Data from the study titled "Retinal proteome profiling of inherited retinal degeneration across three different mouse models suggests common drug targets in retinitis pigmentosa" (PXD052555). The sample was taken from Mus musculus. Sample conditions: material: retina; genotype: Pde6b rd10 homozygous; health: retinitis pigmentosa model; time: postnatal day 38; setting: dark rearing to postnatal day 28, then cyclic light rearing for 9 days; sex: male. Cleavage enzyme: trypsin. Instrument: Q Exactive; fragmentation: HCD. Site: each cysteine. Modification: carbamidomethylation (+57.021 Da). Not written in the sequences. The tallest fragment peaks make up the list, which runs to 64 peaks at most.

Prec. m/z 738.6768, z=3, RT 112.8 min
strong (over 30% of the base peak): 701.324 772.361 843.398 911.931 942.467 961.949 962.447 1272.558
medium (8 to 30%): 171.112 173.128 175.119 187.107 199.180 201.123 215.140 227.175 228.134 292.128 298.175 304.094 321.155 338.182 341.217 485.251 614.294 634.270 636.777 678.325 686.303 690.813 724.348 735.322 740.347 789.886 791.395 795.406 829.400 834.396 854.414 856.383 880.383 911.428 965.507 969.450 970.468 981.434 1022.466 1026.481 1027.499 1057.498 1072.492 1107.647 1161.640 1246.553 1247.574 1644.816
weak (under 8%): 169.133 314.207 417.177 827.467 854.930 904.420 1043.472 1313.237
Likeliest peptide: unknown
Precursor neutral mass: 2213.009 Da